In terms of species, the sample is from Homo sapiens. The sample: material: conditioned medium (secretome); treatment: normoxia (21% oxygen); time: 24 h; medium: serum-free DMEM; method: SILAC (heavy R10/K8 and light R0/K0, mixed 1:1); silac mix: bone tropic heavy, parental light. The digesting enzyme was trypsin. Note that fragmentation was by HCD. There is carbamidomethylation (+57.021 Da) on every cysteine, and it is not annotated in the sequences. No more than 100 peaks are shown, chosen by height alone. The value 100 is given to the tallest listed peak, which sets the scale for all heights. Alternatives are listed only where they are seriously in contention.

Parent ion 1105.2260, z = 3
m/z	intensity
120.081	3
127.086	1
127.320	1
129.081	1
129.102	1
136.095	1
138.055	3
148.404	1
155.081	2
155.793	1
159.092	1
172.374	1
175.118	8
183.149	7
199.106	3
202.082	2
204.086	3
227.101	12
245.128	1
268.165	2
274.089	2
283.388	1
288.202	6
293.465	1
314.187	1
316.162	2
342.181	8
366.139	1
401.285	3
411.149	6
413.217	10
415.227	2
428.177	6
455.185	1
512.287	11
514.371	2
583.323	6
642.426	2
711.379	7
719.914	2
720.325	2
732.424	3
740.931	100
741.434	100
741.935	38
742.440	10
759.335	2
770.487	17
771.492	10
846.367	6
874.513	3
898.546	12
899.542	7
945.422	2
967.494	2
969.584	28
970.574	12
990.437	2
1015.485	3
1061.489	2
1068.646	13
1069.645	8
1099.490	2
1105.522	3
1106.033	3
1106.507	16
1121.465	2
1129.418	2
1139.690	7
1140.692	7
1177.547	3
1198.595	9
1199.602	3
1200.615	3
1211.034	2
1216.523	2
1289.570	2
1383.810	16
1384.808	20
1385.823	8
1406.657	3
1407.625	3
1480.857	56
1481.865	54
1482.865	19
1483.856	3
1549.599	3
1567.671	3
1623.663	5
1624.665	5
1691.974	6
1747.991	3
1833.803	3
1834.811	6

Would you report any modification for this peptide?
No, there is none to report.

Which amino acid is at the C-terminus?
Residue: arginine (R).

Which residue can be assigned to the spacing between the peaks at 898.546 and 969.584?
A difference of 71.038 is observed; it matches alanine (A), residue mass 71.037.

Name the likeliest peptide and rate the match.
1. SNPEPTGYNWSTTMGPLPPFAVAQGAQLLIR	0.99

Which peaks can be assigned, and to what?
120.081 Imm-F, 127.086 GP-CO internal, 155.081 GP internal, 159.092 Imm-W, 175.118 y1, 199.106 PT internal, 202.082 b2, 227.101 PE internal, 245.128 PF internal, 268.165 GPL internal, 288.202 y2, 316.162 PFA internal, 342.181 PPF internal, 401.285 y3, 411.149 b4-NH3, 413.217 PPFA internal, 428.177 b4, 512.287 PPFAV internal, 514.371 y4, 583.323 PPFAVA internal, 642.426 y5, 732.424 y14-NH3^2+, 740.931 y14^2+, 741.434 y14^2+ iso1, 741.935 y14^2+ iso2, 742.440 y14^2+ iso3, 770.487 y7, 771.492 y7 iso1, 846.367 b8, 874.513 y17^2+, 898.546 y8, 899.542 y8 iso1, 969.584 y9, 1068.646 y10, 1069.645 y10 iso1, 1139.690 y11, 1140.692 y11 iso1, 1383.810 y13, 1384.808 y13 iso1, 1385.823 y13 iso2, 1480.857 y14, 1481.865 y14 iso1, 1482.865 y14 iso2, 1483.856 y14 iso3, 1623.663 b15, 1624.665 b15 iso1, 1833.803 b17, 1834.811 b17 iso1

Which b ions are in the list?
b2, b4, b8, b15 and b17.